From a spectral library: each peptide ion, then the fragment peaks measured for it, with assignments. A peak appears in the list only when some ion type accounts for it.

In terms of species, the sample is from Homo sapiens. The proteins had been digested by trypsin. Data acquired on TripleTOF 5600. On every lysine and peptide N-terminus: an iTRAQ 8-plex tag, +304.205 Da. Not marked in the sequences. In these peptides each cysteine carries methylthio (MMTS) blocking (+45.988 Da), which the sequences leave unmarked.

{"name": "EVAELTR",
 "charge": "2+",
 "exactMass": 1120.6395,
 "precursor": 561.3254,
 "mz": [158.092, 175.121, 259.143, 305.212, 314.172, 389.252, 434.251, 518.299, 533.323, 589.331, 604.361, 688.402, 733.398, 947.548],
 "i": [38, 100, 27, 26, 17, 34, 62, 13, 28, 25, 18, 37, 36, 8],
 "ann": ["y1-NH3", "y1", "y2-NH3", "cleaved tag", "int(AEL)", "y3", "b1", "y4", "b2", "y5", "b3", "y6", "b4", "b6"]}
Confidence in the match: 0.95

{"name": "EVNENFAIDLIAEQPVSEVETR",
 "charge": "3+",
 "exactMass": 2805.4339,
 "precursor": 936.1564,
 "mz": [175.118, 185.128, 276.168, 300.156, 434.248, 504.279, 633.325, 647.367, 776.404, 819.427, 916.462, 1037.511, 1044.516, 1108.569, 1156.550, 1173.565, 1221.652, 1244.627, 1336.660, 1357.714, 1585.821],
 "i": [12, 12, 18, 12, 24, 12, 6, 18, 21, 9, 100, 33, 15, 25, 6, 22, 9, 28, 24, 9, 6],
 "ann": ["y1", "int(AI)", "y2", "int(AID)", "b1", "y4", "y5", "b3", "b4", "y7", "y8", "b6", "y9", "b7", "y10-NH3", "y10", "b8", "y11", "b9", "y12", "y14"]}
Confidence in the match: 0.99

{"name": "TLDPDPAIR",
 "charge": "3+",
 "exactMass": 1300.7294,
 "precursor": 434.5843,
 "mz": [158.088, 175.118, 305.210, 359.233, 406.257, 439.266, 456.294, 501.321, 634.362, 668.359],
 "i": [27, 17, 10, 14, 17, 9, 100, 6, 27, 6],
 "ann": ["y1-NH3", "y1", "cleaved tag", "y3", "b1", "y4-NH3", "y4", "b2-H2O", "b3", "y6"]}
Confidence in the match: 0.98

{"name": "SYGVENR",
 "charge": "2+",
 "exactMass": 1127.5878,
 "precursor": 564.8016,
 "mz": [175.119, 272.136, 289.163, 574.305, 612.332, 711.391, 737.372, 840.439, 1128.600],
 "i": [15, 10, 17, 5, 13, 3, 5, 3, 100],
 "ann": ["y1", "y2-NH3", "y2", "y5", "b3", "b4", "y6", "b5", "parent"]}
Confidence in the match: 0.99

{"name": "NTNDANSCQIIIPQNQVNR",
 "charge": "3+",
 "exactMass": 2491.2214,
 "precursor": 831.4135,
 "mz": [101.072, 158.095, 175.118, 209.040, 226.119, 237.036, 243.111, 272.133, 278.062, 289.164, 305.209, 365.095, 388.233, 391.146, 419.256, 428.232, 468.222, 516.294, 613.310, 630.339, 634.345, 732.352, 741.357, 749.366, 758.390, 820.408, 838.415, 855.444, 934.446, 968.523, 1003.469, 1021.476, 1081.624, 1152.454, 1170.477, 1194.689, 1280.540, 1298.536],
 "i": [2, 2, 4, 2, 7, 2, 2, 1, 4, 5, 2, 4, 2, 1, 8, 7, 4, 2, 2, 7, 5, 2, 1, 12, 4, 10, 4, 100, 14, 15, 6, 18, 13, 2, 4, 6, 2, 10],
 "ann": ["imm Q", "y1-NH3", "y1", "int(SC-CO)", "int(PQ)", "int(SC)", "int(QN)", "y2-NH3", "int(CQ)", "y2", "cleaved tag", "int(SCQ)", "y3", "int(CQI)", "b1", "y7++", "int(PQNQ)", "y4", "y5-NH3", "y5", "b3", "b4-NH3", "y6-NH3", "b4", "y6", "b5", "y7-NH3", "y7", "b6", "y8", "b7-H2O", "b7", "y9", "b8-H2O", "b8", "y10", "b9-H2O", "b9"]}
Confidence in the match: 0.99